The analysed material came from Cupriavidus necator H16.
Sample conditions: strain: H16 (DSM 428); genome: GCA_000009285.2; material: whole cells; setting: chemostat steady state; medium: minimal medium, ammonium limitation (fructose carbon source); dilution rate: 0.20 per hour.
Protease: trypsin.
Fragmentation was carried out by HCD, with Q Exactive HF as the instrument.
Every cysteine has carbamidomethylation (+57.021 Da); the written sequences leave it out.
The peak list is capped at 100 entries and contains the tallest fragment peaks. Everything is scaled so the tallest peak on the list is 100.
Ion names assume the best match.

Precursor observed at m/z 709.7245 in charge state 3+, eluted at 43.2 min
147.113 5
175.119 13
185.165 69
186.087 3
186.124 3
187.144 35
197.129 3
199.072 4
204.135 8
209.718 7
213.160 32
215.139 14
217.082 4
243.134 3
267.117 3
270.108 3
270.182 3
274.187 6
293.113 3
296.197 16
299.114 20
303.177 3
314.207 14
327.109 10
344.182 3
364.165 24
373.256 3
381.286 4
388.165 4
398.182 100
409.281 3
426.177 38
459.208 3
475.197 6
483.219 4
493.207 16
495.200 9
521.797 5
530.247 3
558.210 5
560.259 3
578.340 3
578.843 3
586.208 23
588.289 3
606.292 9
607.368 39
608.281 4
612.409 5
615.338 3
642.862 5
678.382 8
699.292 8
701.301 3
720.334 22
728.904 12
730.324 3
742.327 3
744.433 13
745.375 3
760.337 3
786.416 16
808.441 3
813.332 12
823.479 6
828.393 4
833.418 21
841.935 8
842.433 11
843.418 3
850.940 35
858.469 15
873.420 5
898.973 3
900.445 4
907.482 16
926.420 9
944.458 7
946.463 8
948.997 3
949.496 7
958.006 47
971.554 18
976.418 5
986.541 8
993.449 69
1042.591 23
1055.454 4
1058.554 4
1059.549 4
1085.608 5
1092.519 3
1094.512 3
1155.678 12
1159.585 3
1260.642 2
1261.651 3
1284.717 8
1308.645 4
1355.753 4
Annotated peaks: y1 +R 175.12, y2 +V 274.19, y3 +V 373.26, y5 +PH 607.37, y6 +H 744.43, y7 +N 858.47, y8 +L 971.55, y9 +A 1042.59, y9 2+ 521.80, y10 +L 1155.68, y10 2+ 578.34, y11 +E 1284.72, y11 2+ 642.86, y12 +A 1355.75, y12 2+ 678.38, y13 2+ +T 728.90, y14 2+ +D 786.42, y15 2+ +E 850.94, y16 2+ +I 907.48, y17 2+ +T 958.01, b2 +VI 213.16, b3 +T 314.21, y15-H2O 2+ 841.94, y15-NH3 2+ 842.43, y16-NH3 2+ 898.97, y17-H2O 2+ 949.00, y17-NH3 2+ 949.50, b3-H2O 296.20, b4-H2O 409.28, a2 185.17, int. IT-CO 187.14, int. IT-H2O 197.13, int. DT-H2O 199.07, int. IT 215.14, int. DT 217.08, int. IE 243.13, int. TIE 344.18, int. TIED 459.21, y10 2+ M+1 578.84
Plausible peptides:
  VITIEDTAELALNHPHVVR (confidence 0.99)
Modified residues: none
Theoretical neutral mass: 2126.1484 Da
Mass error: +1.5 ppm
Intensity explained: 49%
Cleavages seen: 16 of 18
Protein match: CpaF family protein (cpaF2, Q0K4T6)
Location: 245-263
Residues whose order the peaks leave open: V1-I2, P15-H16